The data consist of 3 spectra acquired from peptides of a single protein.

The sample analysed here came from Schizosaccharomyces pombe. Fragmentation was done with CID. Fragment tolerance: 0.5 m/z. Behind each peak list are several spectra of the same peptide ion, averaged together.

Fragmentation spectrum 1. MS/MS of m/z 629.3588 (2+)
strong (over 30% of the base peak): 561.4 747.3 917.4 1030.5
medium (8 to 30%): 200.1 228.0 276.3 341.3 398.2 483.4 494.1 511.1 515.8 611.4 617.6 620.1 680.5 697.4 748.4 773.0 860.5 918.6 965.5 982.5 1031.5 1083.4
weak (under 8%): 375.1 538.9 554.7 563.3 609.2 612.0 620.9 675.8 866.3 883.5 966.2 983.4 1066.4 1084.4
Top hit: NILGIWWVTR - 0.99
Ion assignments:
- 200.1: a2
- 228.0: b2
- 276.3: y2
- 341.3: b3
- 375.1: y3
- 398.2: b4
- 494.1: b5-NH3
- 511.1: b5
- 515.8: y8++
- 561.4: y4
- 563.3: y9-H2O++
- 620.1: precursor-H2O++
- 697.4: b6
- 747.3: y5
- 748.4: y5 iso1
- 860.5: y6
- 866.3: b7-NH3
- 883.5: b7
- 917.4: y7
- 918.6: y7 iso1
- 965.5: b8-NH3
- 982.5: b8
- 983.4: b8 iso1
- 1030.5: y8
- 1031.5: y8 iso1
- 1066.4: b9-NH3
- 1083.4: b9
- 1084.4: b9 iso1

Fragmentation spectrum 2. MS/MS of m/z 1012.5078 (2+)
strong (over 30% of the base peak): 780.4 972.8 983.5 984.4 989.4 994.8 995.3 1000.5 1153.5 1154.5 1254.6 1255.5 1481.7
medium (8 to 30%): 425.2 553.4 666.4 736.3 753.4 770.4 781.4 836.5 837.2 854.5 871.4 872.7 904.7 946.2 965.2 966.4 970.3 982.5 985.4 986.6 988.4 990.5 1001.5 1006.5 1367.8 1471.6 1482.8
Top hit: SELNVNLTFPENLGASYR - 0.99
Ion assignments:
- 425.2: y3
- 553.4: y5
- 666.4: y6
- 753.4: b7-NH3
- 770.4: b7
- 780.4: y7
- 781.4: y7 iso1
- 854.5: b8-NH3
- 871.4: b8
- 904.7: y16++
- 988.4: y9-H2O
- 1000.5: b9-H2O
- 1006.5: y9
- 1153.5: y10
- 1154.5: y10 iso1
- 1254.6: y11
- 1255.5: y11 iso1
- 1367.8: y12
- 1471.6: b13
- 1481.7: y13
- 1482.8: y13 iso1

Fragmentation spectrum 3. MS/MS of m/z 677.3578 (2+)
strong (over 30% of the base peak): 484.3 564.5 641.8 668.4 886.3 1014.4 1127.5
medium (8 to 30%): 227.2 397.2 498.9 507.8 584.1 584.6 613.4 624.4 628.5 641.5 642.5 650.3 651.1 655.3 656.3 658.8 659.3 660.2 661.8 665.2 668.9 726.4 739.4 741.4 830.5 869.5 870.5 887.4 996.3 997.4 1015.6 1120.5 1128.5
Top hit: LLIQC[Carbamidomethyl]LESYSK - 0.99
Ion assignments:
- 227.2: b2
- 397.2: y3
- 484.3: y4
- 498.9: y8-H2O++
- 507.8: y8++
- 564.5: y9++
- 613.4: y5
- 628.5: b5
- 668.4: precursor-H2O++
- 726.4: y6
- 741.4: b6
- 870.5: b7
- 886.3: y7
- 887.4: y7 iso1
- 1014.4: y8
- 1015.6: y8 iso1
- 1120.5: b9
- 1127.5: y9
- 1128.5: y9 iso1

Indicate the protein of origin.
Nucleoporin nup186 (nup186, P78847).